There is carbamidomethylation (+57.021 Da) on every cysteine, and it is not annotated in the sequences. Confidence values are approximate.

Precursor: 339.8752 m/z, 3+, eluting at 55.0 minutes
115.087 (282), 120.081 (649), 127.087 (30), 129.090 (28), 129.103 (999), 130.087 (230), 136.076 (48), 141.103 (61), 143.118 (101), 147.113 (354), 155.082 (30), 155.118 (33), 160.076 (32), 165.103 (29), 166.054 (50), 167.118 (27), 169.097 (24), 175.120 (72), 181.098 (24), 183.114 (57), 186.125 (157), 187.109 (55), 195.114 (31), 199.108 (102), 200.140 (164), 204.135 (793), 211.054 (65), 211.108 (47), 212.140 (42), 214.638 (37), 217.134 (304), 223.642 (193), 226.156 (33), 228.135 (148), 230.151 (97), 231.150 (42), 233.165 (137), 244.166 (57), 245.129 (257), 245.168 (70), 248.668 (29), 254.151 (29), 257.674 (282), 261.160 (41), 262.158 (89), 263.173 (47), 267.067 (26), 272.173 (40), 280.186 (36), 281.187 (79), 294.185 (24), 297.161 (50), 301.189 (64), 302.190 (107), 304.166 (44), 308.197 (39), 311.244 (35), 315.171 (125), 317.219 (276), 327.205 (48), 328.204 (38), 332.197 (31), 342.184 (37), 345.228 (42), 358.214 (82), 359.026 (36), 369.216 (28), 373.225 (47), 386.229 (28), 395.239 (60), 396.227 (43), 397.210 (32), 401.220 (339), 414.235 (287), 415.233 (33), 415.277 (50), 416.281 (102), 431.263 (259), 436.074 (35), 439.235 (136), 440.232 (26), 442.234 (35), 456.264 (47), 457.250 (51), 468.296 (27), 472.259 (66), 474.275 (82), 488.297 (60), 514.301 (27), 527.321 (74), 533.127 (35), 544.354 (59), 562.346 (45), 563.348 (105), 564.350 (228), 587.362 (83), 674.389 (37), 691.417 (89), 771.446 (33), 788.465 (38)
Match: TKPFLNLGK
How sure: very high
Elemental formula: C48H80N12O12; Theoretical neutral mass: 1016.6019 Da; Matched intensity: 48%; Bonds covered: 7 of 8; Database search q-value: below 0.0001; From protein: Carboxylic ester hydrolase (100169705, B3GEF6); Residues: 507-515; Organism: Bombyx mori; Measured neutral mass: 1016.604 Da
Peak identities: 147.11 [y(1)] | 204.14 [y(2)] | 317.22 [y(3)] | 431.26 [y(4)] | 544.35 [y(5)] | 691.42 [y(6)] | 788.47 [y(7)] | 230.15 [b(2)] | 327.21 [b(3)] | 474.28 [b(4)] | 587.36 [b(5)] | 294.19 [b(5)^2+] | 129.10 [y(1)-H2O] | 130.09 [y(1)-NH3] | 186.13 [y(2)-H2O] | 187.11 [y(2)-NH3] | 414.24 [y(4)-NH3] | 527.32 [y(5)-NH3] | 674.39 [y(6)-NH3] | 771.45 [y(7)-NH3] | 386.23 [y(7)-NH3^2+] | 212.14 [b(2)-H2O] | 456.26 [b(4)-H2O] | 457.25 [b(4)-NH3] | 358.21 [int(PFL)] | 373.23 [int(KPF)] | 472.26 [int(PFLN)] | 120.08 [immonium F]

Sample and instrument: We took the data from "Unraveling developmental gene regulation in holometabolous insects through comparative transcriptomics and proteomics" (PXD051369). This sample is of Bombyx mori origin. Sample conditions: material: whole animal; time: pupa, day 3 post-pupation; stage: pupa. Proteins were cut into peptides with trypsin. Tandem mass spectra were obtained on Orbitrap Exploris 480 by means of HCD fragmentation.